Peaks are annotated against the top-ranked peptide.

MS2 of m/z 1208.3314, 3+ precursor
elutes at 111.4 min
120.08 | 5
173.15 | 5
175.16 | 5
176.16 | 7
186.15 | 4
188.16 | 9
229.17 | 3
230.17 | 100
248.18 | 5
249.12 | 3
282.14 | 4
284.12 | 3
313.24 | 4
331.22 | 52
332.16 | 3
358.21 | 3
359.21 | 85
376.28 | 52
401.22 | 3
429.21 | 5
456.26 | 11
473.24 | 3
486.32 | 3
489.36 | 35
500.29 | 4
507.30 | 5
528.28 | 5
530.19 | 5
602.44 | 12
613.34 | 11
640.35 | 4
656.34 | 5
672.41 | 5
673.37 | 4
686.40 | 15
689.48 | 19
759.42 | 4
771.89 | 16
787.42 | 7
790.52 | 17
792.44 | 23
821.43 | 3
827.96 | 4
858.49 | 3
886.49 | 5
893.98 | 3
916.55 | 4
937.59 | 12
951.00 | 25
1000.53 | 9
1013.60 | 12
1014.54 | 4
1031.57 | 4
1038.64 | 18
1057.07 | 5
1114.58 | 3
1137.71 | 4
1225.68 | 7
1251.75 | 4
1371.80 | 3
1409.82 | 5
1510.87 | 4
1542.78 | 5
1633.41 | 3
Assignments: 376.28 y1 +K(+229.16); 489.36 y2 +I; 602.44 y3 +I; 689.48 y4 +S; 790.52 y5 +T; 937.59 y6 +F; 1038.64 y7 +T; 1137.71 y8 +V; 1251.75 y9 +N; 1409.82 y11 +GT; 1510.87 y12 +T; 359.21 b1 +(+229.16)-E; 456.26 b2 +P; 640.35 b4 +PS; 787.42 b5 +F; 886.49 b6 +V; 1014.54 b7 +Q; 1371.80 b8 +K(+229.16); 686.40 b8^2; 792.44 b10^2 +PD; 827.96 b11^2 +A; 951.00 b13^2 +MD; 1000.53 b14^2 +V; 1057.07 b15^2 +L; 331.22 a1; 759.42 a5; 858.49 a6; 249.12 int. TF; 282.14 int. PPS; 284.12 int. PDA; 332.16 int. PSF; 429.21 int. PPSF; 486.32 int. QK(+229.16); 528.28 int. PPSFV; 530.19 int. PDAMD; 656.34 int. PPSFVQ; 916.55 int. PSFVQK(+229.16); 120.08 imm(F); 230.17 tag ion
Peptide: (+229.16)-EPPSFVQK(+229.16)PDAMDVLTGTNVTFTSIIK(+229.16)
Match confidence: 99%
Also possible: n/a
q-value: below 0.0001
Protein match: Titin (TTN, A0A5F5PKC5)
Protein positions: 7632-7658
Measured neutral mass: 3621.972 Da
Order not shown by the fragments: P3-S4, P9-D10, M12-D13, G17-T18

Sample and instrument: The sample analysed here came from Equus caballus. The sample: strain: Thoroughbred; material: gluteus medius muscle; mixed groups: 5 RER-susceptible and 5 control horses in one TMT11 multiplex. Peptides were generated by digestion with trypsin. Mass spectrometer used: Q Exactive HF.